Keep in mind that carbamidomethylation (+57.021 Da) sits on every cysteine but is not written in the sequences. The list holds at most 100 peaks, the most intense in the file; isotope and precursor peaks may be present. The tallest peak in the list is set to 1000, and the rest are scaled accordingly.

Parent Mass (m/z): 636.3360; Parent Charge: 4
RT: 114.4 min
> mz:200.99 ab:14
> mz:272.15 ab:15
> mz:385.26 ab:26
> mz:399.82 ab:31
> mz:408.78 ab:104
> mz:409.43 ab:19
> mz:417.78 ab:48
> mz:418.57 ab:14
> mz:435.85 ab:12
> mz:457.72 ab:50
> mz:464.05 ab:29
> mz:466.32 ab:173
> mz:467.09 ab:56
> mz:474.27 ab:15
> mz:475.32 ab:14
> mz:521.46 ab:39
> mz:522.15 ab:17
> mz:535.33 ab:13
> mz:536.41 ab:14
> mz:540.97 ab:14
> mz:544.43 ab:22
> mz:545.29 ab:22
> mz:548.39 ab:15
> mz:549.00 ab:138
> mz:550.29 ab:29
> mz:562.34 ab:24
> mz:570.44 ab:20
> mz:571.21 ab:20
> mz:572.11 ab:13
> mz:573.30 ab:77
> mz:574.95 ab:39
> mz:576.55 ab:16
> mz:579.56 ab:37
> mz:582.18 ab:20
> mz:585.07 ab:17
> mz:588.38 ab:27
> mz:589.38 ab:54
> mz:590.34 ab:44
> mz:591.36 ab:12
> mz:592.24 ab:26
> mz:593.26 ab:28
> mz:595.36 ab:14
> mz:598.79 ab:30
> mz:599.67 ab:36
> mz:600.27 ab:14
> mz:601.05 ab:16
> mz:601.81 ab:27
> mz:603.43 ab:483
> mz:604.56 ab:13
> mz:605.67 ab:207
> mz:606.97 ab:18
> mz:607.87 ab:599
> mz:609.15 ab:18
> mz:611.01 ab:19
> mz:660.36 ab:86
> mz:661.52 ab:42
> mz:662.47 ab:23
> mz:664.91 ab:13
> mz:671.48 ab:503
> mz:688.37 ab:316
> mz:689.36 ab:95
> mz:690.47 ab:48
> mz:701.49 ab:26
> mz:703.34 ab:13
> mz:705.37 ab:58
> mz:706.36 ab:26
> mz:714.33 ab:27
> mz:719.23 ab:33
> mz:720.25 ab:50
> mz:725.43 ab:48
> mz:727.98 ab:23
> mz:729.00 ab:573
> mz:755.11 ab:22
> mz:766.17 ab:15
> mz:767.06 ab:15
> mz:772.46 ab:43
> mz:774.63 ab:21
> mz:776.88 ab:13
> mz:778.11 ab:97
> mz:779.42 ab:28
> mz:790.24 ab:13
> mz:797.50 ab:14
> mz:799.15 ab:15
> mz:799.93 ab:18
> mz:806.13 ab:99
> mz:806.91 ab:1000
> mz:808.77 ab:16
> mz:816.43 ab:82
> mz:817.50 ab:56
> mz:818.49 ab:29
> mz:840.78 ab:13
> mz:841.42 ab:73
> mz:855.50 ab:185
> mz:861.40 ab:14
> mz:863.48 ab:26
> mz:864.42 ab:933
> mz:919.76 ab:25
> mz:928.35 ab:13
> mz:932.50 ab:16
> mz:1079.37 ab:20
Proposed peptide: DLRFGVKN[Deamidated]GVDMIFASFIRRAE
Confidence: highly likely, 85%
Could also be: something unlisted (less likely, 15%)
Mods: deamidation on N8
Elemental formula: C114H180N32O32S
Monoisotopic mass: 2541.3162 Da
Matched intensity: 43%
Protein: Pyruvate kinase (pyk1, Q10208)
Protein positions: 205-226
Protein's organism: Schizosaccharomyces pombe
Precursor neutral mass: 2541.315 Da
Residues the ladder does not order: D1-R3, F4-G5, V10-D11, F14-E22
Annotation: 806.91 y14^2 | 864.42 y15^2 | 688.37 b6 | 605.67 y10^2 | 466.32 b8^2 | 549.00 y9^2 | 408.78 b7^2 | 778.11 y13^2 | 689.36 b6 M+1 | 660.36 a6 | 816.43 b7 | 589.38 b5 | 601.81 b11^2 | 385.26 b3

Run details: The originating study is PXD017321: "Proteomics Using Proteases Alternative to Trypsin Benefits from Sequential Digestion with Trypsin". The sample under study is from Schizosaccharomyces pombe OY26. Experimental condition: strain: oy26; material: whole cell lysate; extract: in-gel digest with AspN. The protease used was Asp-N. The peptide ions were fragmented by CID; the mass spectrometer was LTQ Orbitrap Elite. Expect fragment mass errors of up to 0.5 m/z.